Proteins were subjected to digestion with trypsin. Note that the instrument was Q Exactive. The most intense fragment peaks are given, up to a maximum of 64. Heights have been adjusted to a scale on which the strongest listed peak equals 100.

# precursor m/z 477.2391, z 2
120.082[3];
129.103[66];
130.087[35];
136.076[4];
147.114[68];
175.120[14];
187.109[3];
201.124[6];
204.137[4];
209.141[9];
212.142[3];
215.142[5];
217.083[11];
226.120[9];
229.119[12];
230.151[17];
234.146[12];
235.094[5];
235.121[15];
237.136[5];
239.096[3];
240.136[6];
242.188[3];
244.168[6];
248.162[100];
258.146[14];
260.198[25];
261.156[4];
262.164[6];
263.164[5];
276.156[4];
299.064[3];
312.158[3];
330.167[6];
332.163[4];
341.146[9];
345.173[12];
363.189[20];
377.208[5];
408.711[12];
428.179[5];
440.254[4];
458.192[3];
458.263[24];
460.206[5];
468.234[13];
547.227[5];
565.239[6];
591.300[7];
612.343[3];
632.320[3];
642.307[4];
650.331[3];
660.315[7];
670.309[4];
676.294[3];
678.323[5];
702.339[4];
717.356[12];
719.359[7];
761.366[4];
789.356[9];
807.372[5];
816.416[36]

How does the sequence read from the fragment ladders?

Precursor neutral mass is 952.464 Da (m/z 477.2391, charge state 2+).

y ladder (C-terminus first), start = water + proton (19.018):
y1 147.114: +128.096 = K
y2 276.156: +129.042 = E
y? 591.300: +315.144 = a gap of unknown composition
y? 719.359: +128.059 = Q
y? 816.416: +97.057 = P
Mass difference, last y ion to MH+: 137.05 = H

From the N-terminus, the b series, with one proton (1.007) as its origin:
b2 235.121: +234.114 = possibly A + Y, or F + S, or H + P
b? 565.239: +330.118 = a gap of unknown composition
b? 678.323: +113.084 = L/I
b? 807.372: +129.049 = E
Spacing between the final b ion and MH+ minus water: 128.09 = K

The complement of y 591.300 lies 202.06 from b 565.239: possibly A + M, or D + S

From these steps alone: HPQ(202.06 Da)LEK. L is written for L/I.

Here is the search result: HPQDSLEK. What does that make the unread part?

- DS: calculated 202.059, observed 202.06
Whole peptide: calculated 952.461 Da, measured 952.464.

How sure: 99%
Peak assignments: 147.114: y1, 276.156: y2, 591.300: y5, 719.359: y6, 816.416: y7, 408.711: y7^2+, 235.121: b2, 565.239: b5, 678.323: b6, 807.372: b7, 129.103: y1-H2O, 130.087: y1-NH3, 258.146: y2-H2O, 458.263: y4-H2O, 702.339: y6-NH3, 345.173: b3-H2O, 547.227: b5-H2O, 660.315: b6-H2O, 789.356: b7-H2O, 650.331: a6, 468.234: precursor-H2O^2+, 312.158: internal SLE-H2O, 330.167: internal SLE, 341.146: internal PQD, 428.179: internal PQDS, 670.309: internal PQDSLE